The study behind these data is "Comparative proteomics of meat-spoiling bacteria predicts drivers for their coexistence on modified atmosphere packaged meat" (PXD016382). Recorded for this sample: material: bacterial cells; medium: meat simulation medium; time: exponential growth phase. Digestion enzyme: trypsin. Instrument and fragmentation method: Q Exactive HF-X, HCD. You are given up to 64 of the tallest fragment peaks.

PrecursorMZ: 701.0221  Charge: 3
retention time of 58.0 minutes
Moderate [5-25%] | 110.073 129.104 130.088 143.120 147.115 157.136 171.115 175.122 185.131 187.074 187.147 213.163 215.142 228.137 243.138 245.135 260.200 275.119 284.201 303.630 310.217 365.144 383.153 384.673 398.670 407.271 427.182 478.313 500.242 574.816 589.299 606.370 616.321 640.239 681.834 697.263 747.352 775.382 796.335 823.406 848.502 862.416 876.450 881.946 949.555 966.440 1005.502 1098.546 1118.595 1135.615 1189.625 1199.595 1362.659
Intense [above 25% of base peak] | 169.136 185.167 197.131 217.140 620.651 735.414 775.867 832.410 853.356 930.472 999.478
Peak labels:
- imm(H), 110.073
- y1-H2O, 129.104
- y1-NH3, 130.088
- y1, 147.115
- internal GLG, 228.137
- y2, 260.200
- b3-H2O, 365.144
- b3, 383.153
- b7 2+, 398.670
- y3, 407.271
- b8 2+, 427.182
- y4, 478.313
- y5, 606.370
- b5, 640.239
- b6, 697.263
- y6, 735.414
- b7, 796.335
- y7, 848.502
- b8, 853.356
- y8, 949.555
- b9, 966.440
- y10-NH3, 1118.595
- y10, 1135.615
Best candidate: HMNPC[+57.0215]GVGLGETIEQAFLK
Match confidence: 0.99
Mods: carbamidomethylation on C5
Formula: C91H145N25O28S2
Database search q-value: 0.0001
Protein: Bifunctional purine biosynthesis protein PurH (purH, A0A2X0QCJ1)
Position in protein: 274-292
Organism: Brochothrix thermosphacta
Neutral mass: 2100.044 Da
Order not shown by the fragments: H1-N3, P4-C5, G10-E11